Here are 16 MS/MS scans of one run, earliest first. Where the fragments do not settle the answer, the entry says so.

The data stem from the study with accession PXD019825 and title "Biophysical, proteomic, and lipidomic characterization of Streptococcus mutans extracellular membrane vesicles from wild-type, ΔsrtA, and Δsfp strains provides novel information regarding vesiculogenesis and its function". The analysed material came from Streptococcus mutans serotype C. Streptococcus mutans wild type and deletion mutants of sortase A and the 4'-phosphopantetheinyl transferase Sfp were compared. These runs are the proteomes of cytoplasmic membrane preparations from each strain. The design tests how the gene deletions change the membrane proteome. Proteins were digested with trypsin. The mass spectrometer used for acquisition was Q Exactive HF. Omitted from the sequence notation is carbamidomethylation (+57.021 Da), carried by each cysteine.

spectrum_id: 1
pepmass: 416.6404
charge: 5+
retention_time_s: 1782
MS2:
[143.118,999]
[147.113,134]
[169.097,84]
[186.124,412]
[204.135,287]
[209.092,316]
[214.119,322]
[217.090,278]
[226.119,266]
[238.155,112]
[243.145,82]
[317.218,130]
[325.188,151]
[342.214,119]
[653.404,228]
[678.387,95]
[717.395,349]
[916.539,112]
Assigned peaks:
m/z 147.113: y1
m/z 204.135: y2
m/z 317.218: y3
m/z 717.395: y7
m/z 916.539: y9
m/z 186.124: y2-H2O
m/z 143.118: a2
m/z 214.119: int VN
m/z 243.145: int NK
m/z 342.214: int VNK
Proposed sequence: AVNKVNVSLHTAKPGM[+15.9949]VIGK
Probability correct: 0.90
Competing matches: none
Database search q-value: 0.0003 | Measured neutral mass: 2078.166 Da | Order not fixed by the main ion series: A1-T11, A12-K13, P14-V17

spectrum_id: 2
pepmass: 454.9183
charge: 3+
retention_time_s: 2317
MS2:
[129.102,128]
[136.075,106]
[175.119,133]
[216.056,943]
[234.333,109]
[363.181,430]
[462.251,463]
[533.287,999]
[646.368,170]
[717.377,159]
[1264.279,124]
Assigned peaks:
m/z 175.119: y1
m/z 363.181: y3
m/z 462.251: y4
m/z 533.287: y5
m/z 646.368: y6
m/z 717.377: b7
Proposed sequence: VSKSDVTIAVGMR
Probability correct: 0.90
Competing matches: none
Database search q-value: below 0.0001 | Measured neutral mass: 1361.733 Da | Order not fixed by the main ion series: V1-T7, G11-M12

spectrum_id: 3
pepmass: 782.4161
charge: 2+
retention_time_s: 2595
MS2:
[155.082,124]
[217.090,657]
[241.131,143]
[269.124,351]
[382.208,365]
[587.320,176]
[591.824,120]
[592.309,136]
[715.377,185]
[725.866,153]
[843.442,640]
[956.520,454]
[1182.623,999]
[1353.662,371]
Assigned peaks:
m/z 587.320: y6
m/z 715.377: y7
m/z 843.442: y8
m/z 956.520: y9
m/z 1182.623: y11
m/z 591.824: y11^2
m/z 1353.662: y13
m/z 725.866: y14^2
m/z 382.208: b4
m/z 155.082: int PG
m/z 269.124: int PGN
Proposed sequence: LPGNPEIQQAQAAAR
Probability correct: 0.99
Competing matches: none
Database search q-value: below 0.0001 | Measured neutral mass: 1562.818 Da | Order not fixed by the main ion series: G3-N4, P5-E6, A10-R15

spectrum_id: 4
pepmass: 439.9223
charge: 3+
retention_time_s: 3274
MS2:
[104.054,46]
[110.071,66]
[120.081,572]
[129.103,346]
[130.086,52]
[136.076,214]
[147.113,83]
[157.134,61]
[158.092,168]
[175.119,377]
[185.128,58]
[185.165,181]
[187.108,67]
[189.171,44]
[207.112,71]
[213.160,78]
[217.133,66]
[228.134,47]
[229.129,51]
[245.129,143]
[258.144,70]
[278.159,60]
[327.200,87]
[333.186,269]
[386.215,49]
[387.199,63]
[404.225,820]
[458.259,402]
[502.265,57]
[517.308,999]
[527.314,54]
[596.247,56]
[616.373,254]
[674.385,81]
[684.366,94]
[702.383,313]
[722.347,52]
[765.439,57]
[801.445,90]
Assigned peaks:
m/z 175.119: y1
m/z 333.186: y3
m/z 404.225: y4
m/z 517.308: y5
m/z 616.373: y6
m/z 258.144: b2
m/z 458.259: b4
m/z 278.159: b5^2
m/z 702.383: b6
m/z 801.445: b7
m/z 158.092: y1-NH3
m/z 229.129: y2-NH3
m/z 386.215: y4-H2O
m/z 387.199: y4-NH3
m/z 684.366: b6-H2O
m/z 674.385: a6
m/z 157.134: int LA-CO
m/z 185.128: int LA
m/z 185.165: int VL-CO
m/z 213.160: int VL
m/z 217.133: int PF-CO
m/z 245.129: int PF
m/z 120.081: Imm-F
Proposed sequence: KESIPFVLASAR
Probability correct: 0.99
Competing matches: none
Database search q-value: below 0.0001 | Measured neutral mass: 1316.745 Da | Order not fixed by the main ion series: K1-E2, S3-I4, S10-A11

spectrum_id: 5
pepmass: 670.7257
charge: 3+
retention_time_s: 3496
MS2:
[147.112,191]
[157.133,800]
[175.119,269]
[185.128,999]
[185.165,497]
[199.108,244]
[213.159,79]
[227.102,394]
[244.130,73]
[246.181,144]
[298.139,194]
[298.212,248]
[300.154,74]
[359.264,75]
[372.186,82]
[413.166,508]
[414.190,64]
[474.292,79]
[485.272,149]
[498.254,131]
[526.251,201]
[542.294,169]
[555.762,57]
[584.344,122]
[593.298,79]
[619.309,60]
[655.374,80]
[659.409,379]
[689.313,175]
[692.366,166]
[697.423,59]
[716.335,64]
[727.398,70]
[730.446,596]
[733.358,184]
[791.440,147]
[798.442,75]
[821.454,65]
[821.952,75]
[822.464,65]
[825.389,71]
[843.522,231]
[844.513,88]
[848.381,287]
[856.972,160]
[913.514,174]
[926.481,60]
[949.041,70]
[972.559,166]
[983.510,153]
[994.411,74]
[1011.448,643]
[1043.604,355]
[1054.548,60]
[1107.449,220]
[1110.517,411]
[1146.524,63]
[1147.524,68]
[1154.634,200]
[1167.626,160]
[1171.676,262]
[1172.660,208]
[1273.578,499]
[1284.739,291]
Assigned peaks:
m/z 147.112: y1
m/z 246.181: y2
m/z 359.264: y3
m/z 474.292: y4
m/z 659.409: y6
m/z 730.446: y7
m/z 843.522: y8
m/z 972.559: y9
m/z 1043.604: y10
m/z 1171.676: y11
m/z 1284.739: y12
m/z 821.454: y15^2
m/z 856.972: y16^2
m/z 913.514: y17^2
m/z 949.041: y18^2
m/z 185.128: b2
m/z 298.212: b3
m/z 1167.626: b11
m/z 1154.634: y11-NH3
m/z 822.464: b8-NH3
m/z 157.133: a2
m/z 244.130: int DK
m/z 372.186: int AGKD
m/z 485.272: int DKIQ
m/z 821.952: y15^2+i
Proposed sequence: IALANDKIQAEIAGKDIVK
Probability correct: 0.99
Competing matches: none
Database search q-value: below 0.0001 | Measured neutral mass: 2009.155 Da | Order not fixed by the main ion series: N5-K7, G14-K15
Apparently also in the isolation window: VLPEADIYVYDNNSKDR [z=3] - y1 175.119, b2 213.159, y6 733.358, y7 848.381, y8 1011.448, y9 1110.517, y10 1273.578

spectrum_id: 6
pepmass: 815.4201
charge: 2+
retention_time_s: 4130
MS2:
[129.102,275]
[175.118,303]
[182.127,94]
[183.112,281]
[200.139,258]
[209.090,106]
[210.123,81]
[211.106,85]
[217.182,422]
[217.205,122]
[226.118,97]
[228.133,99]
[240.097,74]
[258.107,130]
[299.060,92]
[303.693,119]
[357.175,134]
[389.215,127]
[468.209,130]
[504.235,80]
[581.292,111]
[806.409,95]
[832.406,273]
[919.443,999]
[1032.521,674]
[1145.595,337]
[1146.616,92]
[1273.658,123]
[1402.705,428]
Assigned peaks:
m/z 175.118: y1
m/z 389.215: y3
m/z 504.235: y4
m/z 832.406: y7
m/z 919.443: y8
m/z 1032.521: y9
m/z 1145.595: y10
m/z 1273.658: y11
m/z 1402.705: y12
m/z 228.133: b2
m/z 357.175: b3
m/z 210.123: b2-H2O
m/z 211.106: b2-NH3
m/z 468.209: b4-NH3
m/z 581.292: b5-NH3
m/z 200.139: a2
m/z 806.409: precursor-H2O^2
m/z 240.097: int EQ-H2O
m/z 258.107: int EQ
Proposed sequence: QVEQLISSQIDVDR
Probability correct: 0.90
Competing matches: none
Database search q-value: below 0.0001 | Measured neutral mass: 1628.826 Da | Order not fixed by the main ion series: Q1-V2, S8-I10, V12-D13

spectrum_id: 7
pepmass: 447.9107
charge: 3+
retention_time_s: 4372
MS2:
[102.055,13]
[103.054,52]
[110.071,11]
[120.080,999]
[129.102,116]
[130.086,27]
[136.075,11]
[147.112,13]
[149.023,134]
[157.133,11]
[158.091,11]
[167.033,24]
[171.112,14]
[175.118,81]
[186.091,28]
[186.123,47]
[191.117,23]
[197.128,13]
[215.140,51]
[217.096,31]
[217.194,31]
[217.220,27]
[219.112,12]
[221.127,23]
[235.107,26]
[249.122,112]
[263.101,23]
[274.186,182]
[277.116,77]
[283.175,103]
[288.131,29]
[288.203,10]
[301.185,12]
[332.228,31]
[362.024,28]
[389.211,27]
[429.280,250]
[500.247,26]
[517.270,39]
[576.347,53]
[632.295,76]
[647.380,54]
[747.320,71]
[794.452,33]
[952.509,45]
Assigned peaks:
m/z 147.112: y1
m/z 332.228: y3
m/z 429.280: y4
m/z 215.140: y4^2
m/z 576.347: y5
m/z 647.380: y6
m/z 794.452: y7
m/z 277.116: b2
m/z 129.102: y1-H2O
m/z 130.086: y1-NH3
m/z 249.122: a2
m/z 171.112: int IG
m/z 186.123: int GK
m/z 191.117: int FA-CO
m/z 219.112: int FA
m/z 283.175: int PGK
m/z 102.055: Imm-E
m/z 120.080: Imm-F
Proposed sequence: FEIGTFAFPGKK
Probability correct: 0.99
Competing matches: none
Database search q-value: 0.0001 | Measured neutral mass: 1340.710 Da | Order not fixed by the main ion series: F1-E2, I3-T5, G10-K11

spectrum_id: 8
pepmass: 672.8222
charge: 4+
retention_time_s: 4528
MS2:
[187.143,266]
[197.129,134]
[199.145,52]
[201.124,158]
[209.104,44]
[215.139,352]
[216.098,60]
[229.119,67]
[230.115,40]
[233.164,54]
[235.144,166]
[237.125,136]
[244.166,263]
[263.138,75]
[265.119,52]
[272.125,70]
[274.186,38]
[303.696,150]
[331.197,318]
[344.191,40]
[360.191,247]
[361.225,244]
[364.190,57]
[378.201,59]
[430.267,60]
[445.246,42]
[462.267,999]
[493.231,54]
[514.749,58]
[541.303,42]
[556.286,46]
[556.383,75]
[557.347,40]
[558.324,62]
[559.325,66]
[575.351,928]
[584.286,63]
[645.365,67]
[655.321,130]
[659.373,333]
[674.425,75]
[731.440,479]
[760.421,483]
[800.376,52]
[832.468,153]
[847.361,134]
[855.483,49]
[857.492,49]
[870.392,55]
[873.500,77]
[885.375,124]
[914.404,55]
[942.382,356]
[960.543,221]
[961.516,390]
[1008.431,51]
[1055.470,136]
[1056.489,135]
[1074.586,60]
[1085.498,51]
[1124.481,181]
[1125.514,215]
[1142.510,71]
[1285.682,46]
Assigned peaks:
m/z 274.186: y2
m/z 462.267: y4
m/z 575.351: y5
m/z 674.425: y6
m/z 731.440: y7
m/z 215.139: b2
m/z 378.201: b3
m/z 847.361: b14^2
m/z 344.191: y3-NH3
m/z 558.324: y5-NH3
m/z 197.129: b2-H2O
m/z 360.191: b3-H2O
m/z 187.143: a2
m/z 201.124: int VE-CO
m/z 229.119: int VE
m/z 235.144: int YV-CO
m/z 237.125: int TY-CO
m/z 263.138: int YV
m/z 265.119: int TY
m/z 364.190: int TYV
m/z 493.231: int TYVE
Proposed sequence: ITYVEGDKSHM[+15.9949]DWDYTGVLTSVR
Probability correct: 0.90
Competing matches: none
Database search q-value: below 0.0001 | Measured neutral mass: 2687.260 Da | Order not fixed by the main ion series: I1-T2, V4-D14, Y15-T16, T20-S21, V22-R23

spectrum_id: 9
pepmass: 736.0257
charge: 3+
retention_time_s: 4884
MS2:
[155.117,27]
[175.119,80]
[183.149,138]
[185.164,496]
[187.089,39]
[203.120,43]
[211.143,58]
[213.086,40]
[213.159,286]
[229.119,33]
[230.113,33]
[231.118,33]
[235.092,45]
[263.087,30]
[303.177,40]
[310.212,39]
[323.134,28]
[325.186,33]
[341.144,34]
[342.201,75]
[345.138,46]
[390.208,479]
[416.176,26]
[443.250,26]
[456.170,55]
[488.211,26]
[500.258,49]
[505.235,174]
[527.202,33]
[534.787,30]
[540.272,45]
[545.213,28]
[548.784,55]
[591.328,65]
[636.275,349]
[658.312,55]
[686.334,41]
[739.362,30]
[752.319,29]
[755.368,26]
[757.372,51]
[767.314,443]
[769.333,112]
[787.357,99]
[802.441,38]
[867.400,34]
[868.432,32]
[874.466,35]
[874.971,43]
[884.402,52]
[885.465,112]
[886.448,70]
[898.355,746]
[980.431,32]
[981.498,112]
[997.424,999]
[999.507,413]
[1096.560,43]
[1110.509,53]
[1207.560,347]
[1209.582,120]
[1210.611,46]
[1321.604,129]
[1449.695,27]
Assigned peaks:
m/z 175.119: y1
m/z 303.177: y3
m/z 390.208: y4
m/z 505.235: y5
m/z 636.275: y6
m/z 767.314: y7
m/z 898.355: y8
m/z 997.424: y9
m/z 1110.509: y10
m/z 1207.560: y11
m/z 1321.604: y12
m/z 1449.695: y13
m/z 213.159: b2
m/z 342.201: b3
m/z 443.250: b4
m/z 686.334: b6
m/z 757.372: b7
m/z 885.465: b8
m/z 999.507: b9
m/z 500.258: b9^2
m/z 1096.560: b10
m/z 548.784: b10^2
m/z 488.211: y5-NH3
m/z 739.362: b7-H2O
m/z 868.432: b8-NH3
m/z 981.498: b9-H2O
m/z 540.272: b10-NH3^2
m/z 185.164: a2
m/z 183.149: int PI-CO
m/z 211.143: int PI
m/z 229.119: int VE
m/z 230.113: int TQ
m/z 235.092: int MM-CO
m/z 263.087: int MM
m/z 310.212: int PIV
m/z 325.186: int NPI
m/z 345.138: int TQD
m/z 416.176: int TQDA
Proposed sequence: LVETQDAKNPIVMMMDSGAR
Probability correct: 0.99
Competing matches: none
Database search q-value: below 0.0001 | Measured neutral mass: 2205.055 Da | Order not fixed by the main ion series: L1-V2, Q5-D6, G18-A19

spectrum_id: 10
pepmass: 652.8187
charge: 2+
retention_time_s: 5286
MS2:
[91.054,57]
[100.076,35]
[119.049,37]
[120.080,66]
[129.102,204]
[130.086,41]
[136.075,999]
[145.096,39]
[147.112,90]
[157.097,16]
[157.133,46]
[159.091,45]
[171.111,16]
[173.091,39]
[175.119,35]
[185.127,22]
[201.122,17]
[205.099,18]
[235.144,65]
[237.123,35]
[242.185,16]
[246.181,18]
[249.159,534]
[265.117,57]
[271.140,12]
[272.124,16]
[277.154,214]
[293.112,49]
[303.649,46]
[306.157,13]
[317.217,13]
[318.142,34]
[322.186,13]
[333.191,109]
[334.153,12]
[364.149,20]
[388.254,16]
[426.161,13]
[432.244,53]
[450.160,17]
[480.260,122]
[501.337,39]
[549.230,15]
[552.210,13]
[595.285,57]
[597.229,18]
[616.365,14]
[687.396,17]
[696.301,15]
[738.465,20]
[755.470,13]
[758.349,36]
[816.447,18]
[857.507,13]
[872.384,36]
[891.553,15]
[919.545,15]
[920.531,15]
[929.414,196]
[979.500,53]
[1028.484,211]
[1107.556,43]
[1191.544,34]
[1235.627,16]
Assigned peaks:
m/z 147.112: y1
m/z 333.191: y2
m/z 480.260: y3
m/z 595.285: y4
m/z 758.349: y5
m/z 872.384: y6
m/z 929.414: y7
m/z 1028.484: y8
m/z 1191.544: y9
m/z 277.154: b2
m/z 129.102: y1-H2O
m/z 130.086: y1-NH3
m/z 249.159: a2
m/z 157.097: int VG
m/z 271.140: int VGN
m/z 306.157: int FW-CO
m/z 334.153: int FW
m/z 450.160: int GNYD
m/z 120.080: Imm-F
m/z 136.075: Imm-Y
m/z 159.091: Imm-W
Proposed sequence: LYVGNYDFWK
Probability correct: 0.99
Competing matches: none
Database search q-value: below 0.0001 | Measured neutral mass: 1303.623 Da | Order not fixed by the main ion series: none
Apparently also in the isolation window: ATYEAALKQYEADLAAVK [z=3] - b2 173.091, y2 246.181, y3 317.217, y4 388.254, y5 501.337, y6 616.365, y8 816.447

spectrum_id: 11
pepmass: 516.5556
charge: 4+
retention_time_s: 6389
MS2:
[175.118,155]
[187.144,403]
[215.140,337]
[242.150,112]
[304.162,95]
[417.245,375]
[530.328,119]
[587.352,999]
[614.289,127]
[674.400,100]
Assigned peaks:
m/z 175.118: y1
m/z 304.162: y2
m/z 417.245: y3
m/z 530.328: y4
m/z 587.352: y5
m/z 215.140: b2
m/z 187.144: a2
m/z 242.150: int IQ
Proposed sequence: TLIQGVLDRAPQALGILER
Probability correct: 0.90
Competing matches: none
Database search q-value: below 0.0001 | Measured neutral mass: 2062.193 Da | Order not fixed by the main ion series: T1-L2, I3-L14

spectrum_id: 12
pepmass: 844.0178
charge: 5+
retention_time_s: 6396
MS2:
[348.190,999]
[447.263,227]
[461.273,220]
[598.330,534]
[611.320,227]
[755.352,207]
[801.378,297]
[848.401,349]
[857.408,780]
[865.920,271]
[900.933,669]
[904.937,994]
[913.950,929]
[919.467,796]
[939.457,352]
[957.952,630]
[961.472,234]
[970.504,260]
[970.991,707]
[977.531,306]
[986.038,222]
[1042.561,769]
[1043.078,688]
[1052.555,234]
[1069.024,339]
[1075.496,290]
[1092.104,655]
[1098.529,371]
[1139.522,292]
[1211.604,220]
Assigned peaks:
m/z 348.190: y3
m/z 461.273: y4
m/z 598.330: y5
m/z 961.472: y8
m/z 1098.529: y9
m/z 1211.604: y10
m/z 801.378: y13^2
m/z 900.933: y15^2
m/z 957.952: y16^2
m/z 857.408: b15^2
m/z 913.950: b16^2
m/z 970.504: b17^2
m/z 848.401: b15-H2O^2
m/z 904.937: b16-H2O^2
m/z 1069.024: b19-H2O^2
Proposed sequence: GAFTQHIEESLRQESLIQSFNAQDQFIHTFDHLNSK
Probability correct: 0.90
Competing matches: none
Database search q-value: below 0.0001 | Measured neutral mass: 4215.053 Da | Order not fixed by the main ion series: G1-S15, Q18-F20, A22-Q23, D24-F26, T29-D31, N34-K36

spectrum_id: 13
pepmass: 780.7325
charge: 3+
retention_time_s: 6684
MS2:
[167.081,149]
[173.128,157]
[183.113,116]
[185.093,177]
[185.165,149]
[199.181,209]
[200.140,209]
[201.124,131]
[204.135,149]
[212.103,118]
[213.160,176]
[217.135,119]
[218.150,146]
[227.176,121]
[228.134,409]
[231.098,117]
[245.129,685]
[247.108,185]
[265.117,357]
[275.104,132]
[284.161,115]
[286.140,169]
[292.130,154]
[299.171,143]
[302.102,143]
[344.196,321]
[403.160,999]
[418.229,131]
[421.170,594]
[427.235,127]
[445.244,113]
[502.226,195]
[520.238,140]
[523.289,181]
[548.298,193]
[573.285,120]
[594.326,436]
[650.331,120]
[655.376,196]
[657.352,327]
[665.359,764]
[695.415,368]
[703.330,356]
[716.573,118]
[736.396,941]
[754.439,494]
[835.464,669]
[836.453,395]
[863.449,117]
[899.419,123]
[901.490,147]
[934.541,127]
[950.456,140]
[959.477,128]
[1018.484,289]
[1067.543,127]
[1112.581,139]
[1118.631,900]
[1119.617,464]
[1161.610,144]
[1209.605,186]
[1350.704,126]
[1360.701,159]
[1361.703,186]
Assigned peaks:
m/z 218.150: y2
m/z 523.289: y5
m/z 594.326: y6
m/z 665.359: y7
m/z 736.396: y8
m/z 835.464: y9
m/z 934.541: y10
m/z 1118.631: y12
m/z 421.170: b3
m/z 520.238: b4
m/z 200.140: y2-H2O
m/z 201.124: y2-NH3
m/z 275.104: b2-H2O
m/z 403.160: b3-H2O
m/z 502.226: b4-H2O
m/z 265.117: a2
m/z 167.081: int PS-H2O
m/z 185.093: int PS
m/z 217.135: int PF-CO
m/z 228.134: int QV
m/z 231.098: int TE
m/z 245.129: int PF
m/z 284.161: int PSV
m/z 292.130: int YQ
m/z 344.196: int VPF
m/z 445.244: int PFVT
m/z 703.330: int PFVTEE
Proposed sequence: EYQVPFVTEEPSVVAAASFAAK
Probability correct: 0.90
Competing matches: none
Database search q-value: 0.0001 | Measured neutral mass: 2339.176 Da | Order not fixed by the main ion series: E1-Q3, P5-E10, P11-S12, S18-A20, A21-K22

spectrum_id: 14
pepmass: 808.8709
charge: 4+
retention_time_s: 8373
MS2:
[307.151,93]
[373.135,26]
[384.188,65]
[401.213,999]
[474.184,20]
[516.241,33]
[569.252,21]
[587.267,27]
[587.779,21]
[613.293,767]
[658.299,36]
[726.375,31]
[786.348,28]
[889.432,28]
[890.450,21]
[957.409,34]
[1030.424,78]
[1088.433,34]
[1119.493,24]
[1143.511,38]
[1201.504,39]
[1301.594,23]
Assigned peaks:
m/z 401.213: y3
m/z 516.241: y4
m/z 613.293: y5
m/z 307.151: y5^2
m/z 726.375: y6
m/z 889.432: y7
m/z 1119.493: y9
m/z 587.267: b6
m/z 658.299: b7
m/z 786.348: b8
m/z 1030.424: b10
m/z 1143.511: b11
m/z 384.188: y3-NH3
m/z 1301.594: y11-H2O
m/z 569.252: b6-H2O
m/z 373.135: int QED
Proposed sequence: ALEGDTAQEDIIM[+15.9949]ELMHTVDDYIPDPER
Probability correct: 0.50
Competing matches: ALEGDTAQEDIIMELM[+15.9949]HTVDDYIPDPER 0.40
Measured neutral mass: 3231.454 Da

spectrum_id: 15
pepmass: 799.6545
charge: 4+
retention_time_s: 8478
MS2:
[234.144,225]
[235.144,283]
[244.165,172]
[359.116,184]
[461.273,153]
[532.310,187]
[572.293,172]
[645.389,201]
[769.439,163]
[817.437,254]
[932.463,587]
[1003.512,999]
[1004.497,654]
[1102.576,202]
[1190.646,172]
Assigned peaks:
m/z 234.144: y2
m/z 461.273: y5
m/z 532.310: y6
m/z 645.389: y7
m/z 817.437: y9
m/z 932.463: y10
m/z 1003.512: y11
m/z 1102.576: y12
m/z 359.116: int ADGD
Proposed sequence: ITELLDIEYPIFQGGM[+15.9949]AWVADGDLAGAVSK
Probability correct: 0.90
Competing matches: none
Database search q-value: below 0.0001 | Measured neutral mass: 3194.589 Da | Order not fixed by the main ion series: I1-W18, G22-D23, G26-V28, S29-K30

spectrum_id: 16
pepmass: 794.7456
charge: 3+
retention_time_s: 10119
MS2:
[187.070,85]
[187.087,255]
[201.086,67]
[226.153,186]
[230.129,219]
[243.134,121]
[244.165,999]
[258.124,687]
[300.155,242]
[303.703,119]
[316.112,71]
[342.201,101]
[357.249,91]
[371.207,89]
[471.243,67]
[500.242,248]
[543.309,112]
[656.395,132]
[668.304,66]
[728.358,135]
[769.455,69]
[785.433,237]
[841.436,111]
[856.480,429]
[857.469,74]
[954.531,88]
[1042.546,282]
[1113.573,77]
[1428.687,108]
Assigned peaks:
m/z 244.165: y2
m/z 357.249: y3
m/z 543.309: y5
m/z 656.395: y6
m/z 785.433: y7
m/z 856.480: y8
m/z 1042.546: y9
m/z 1113.573: y10
m/z 1428.687: y13
m/z 258.124: b2
m/z 371.207: b3
m/z 500.242: b4
m/z 728.358: b6
m/z 841.436: b7
m/z 954.531: b8
m/z 226.153: y2-H2O
m/z 230.129: a2
m/z 187.070: int AD
m/z 201.086: int EA
m/z 243.134: int LE
m/z 300.155: int LAD
m/z 316.112: int ADE
m/z 342.201: int LEV
m/z 471.243: int LEVE
Proposed sequence: AWLEVEILADEAWAELGEIPK
Probability correct: 0.99
Competing matches: none
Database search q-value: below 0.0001 | Measured neutral mass: 2381.215 Da | Order not fixed by the main ion series: A1-W2, V5-E6, A9-E11, G17-E18, P20-K21